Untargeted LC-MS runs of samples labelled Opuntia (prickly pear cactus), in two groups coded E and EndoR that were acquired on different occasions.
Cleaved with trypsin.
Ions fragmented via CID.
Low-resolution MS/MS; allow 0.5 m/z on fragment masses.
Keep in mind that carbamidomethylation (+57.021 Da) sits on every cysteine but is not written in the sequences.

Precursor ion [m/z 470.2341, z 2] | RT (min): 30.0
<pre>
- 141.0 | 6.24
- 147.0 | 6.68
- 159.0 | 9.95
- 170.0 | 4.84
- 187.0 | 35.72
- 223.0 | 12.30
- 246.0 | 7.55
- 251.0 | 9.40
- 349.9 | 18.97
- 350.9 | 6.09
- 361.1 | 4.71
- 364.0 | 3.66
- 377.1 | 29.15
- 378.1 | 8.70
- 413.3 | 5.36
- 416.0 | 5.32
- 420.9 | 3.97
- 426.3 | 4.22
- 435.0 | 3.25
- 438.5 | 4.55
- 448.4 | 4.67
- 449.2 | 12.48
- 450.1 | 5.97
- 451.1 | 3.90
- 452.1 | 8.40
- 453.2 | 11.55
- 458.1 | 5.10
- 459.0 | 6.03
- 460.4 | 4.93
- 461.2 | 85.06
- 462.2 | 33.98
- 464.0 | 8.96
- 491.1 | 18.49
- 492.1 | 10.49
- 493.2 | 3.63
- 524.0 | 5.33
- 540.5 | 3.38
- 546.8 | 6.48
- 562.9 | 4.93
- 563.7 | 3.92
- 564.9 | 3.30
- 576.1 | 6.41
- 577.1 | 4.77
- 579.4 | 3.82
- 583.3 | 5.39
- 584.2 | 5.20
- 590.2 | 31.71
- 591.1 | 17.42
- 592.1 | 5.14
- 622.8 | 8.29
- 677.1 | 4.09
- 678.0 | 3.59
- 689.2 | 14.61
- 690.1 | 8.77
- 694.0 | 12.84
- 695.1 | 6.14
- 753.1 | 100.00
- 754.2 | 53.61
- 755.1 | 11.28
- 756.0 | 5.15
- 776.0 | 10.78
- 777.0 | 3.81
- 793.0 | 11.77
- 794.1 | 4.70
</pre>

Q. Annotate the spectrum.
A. 147.0: y1; 159.0: a2; 187.0: b2; 246.0: y2; 349.9: b3; 350.9: b3 13C; 377.1: y3; 378.1: y3 13C; 449.2: b4; 461.2: prec-H2O++; 491.1: y4; 590.2: y5; 677.1: b6-NH3; 694.0: b6; 695.1: b6 13C; 753.1: y6; 754.2: y6 13C; 793.0: b7; 794.1: b7 13C

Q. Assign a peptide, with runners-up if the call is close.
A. GEYVNMVK (prob. 99%)

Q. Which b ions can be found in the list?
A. b2, b3, b4, b6 and b7.

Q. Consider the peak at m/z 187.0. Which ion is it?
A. It is b2 at m/z 187.0: the first 2 residues (GE), charge 1+.

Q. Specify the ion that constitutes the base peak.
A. At m/z 753.1: y6, corresponding to the last 6 residues (YVNMVK), charge 1+.

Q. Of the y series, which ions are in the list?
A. y1, y2, y3, y4, y5 and y6.